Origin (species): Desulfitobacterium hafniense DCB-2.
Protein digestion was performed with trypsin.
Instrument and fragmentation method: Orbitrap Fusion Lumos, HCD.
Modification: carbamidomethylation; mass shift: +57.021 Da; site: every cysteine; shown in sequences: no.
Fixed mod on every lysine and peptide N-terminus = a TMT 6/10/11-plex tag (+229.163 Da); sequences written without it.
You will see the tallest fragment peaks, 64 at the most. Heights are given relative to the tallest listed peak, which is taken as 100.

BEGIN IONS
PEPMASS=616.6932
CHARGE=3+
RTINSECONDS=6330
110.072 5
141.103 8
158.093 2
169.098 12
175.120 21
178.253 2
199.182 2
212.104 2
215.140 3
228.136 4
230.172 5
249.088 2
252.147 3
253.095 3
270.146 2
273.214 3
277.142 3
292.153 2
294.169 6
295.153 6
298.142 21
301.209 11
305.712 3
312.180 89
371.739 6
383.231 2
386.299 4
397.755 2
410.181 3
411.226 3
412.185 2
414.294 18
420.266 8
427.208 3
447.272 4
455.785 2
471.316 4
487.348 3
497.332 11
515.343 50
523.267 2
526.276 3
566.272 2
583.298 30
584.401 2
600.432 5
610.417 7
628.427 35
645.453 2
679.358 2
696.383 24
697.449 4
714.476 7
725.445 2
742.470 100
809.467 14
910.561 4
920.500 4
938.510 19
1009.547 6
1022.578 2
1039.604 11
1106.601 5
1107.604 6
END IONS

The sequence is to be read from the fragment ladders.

The neutral mass of the precursor (m/z 616.6932, 3+) is 1847.058 Da.

y series, read from the C-terminus, beginning at water plus a proton (19.018):
y1 175.120: +156.102 = R
y2 312.180: +137.060 = H
y3 427.208: +115.028 = D
y4 526.276: +99.068 = V
y5 583.298: +57.022 = G
y6 696.383: +113.085 = L/I
y7 809.467: +113.084 = L/I
y8 938.510: +129.043 = E
y9 1009.547: +71.037 = A
y10 1106.601: +97.054 = P
Delta (MH+ - last y): 741.46 = a gap that this step does not resolve

b series | from N-terminus | start H+ (1.007):
b1 301.209: +300.202 = A with the terminal +229.16
b2 414.294: +113.085 = L/I
b3 515.343: +101.049 = T
b4 628.427: +113.084 = L/I
b5 742.470: +114.043 = N
b7 910.561: +168.091 = a gap that may be A + P (this step gives no order)
b8 1039.604: +129.043 = E

The spectrum matches AITINPAEILGVDHR, whose calculated mass is 1847.047 Da. The mass differences alone cannot distinguish L from I.

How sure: 0.99
Fragment annotation: 742.470 b5 | 312.180 y2 | 515.343 b3 | 628.427 b4 | 583.298 y5 | 696.383 y6 | 298.142 internal PAE | 175.120 y1 | 938.510 y8 | 414.294 b2 | 809.467 y7 | 169.098 internal PA | 1039.604 b8 | 301.209 b1 | 497.332 b3-H2O | 141.103 internal PA-CO | 610.417 b4-H2O | 714.476 a5 | 295.153 y2-NH3 | 294.169 y2-H2O | 1009.547 y9 | 1107.604 y10 13C | 1106.601 y10 | 600.432 a4 | 110.072 immonium H | 230.172 tag ion | 920.500 y8-H2O | 228.136 internal IN | 386.299 a2 | 910.561 b7 | 215.140 internal IT | 411.226 internal PAEI | 253.095 internal DH | 487.348 a3 | 273.214 a1 | 427.208 y3 | 526.276 y4 | 410.181 y3-NH3 | 158.093 y1-NH3 | 212.104 internal NP | 566.272 y5-NH3 | 412.185 internal NPAE | 1022.578 b8-NH3 | 679.358 y6-NH3 | 292.153 y5²⁺ | 725.445 b5-NH3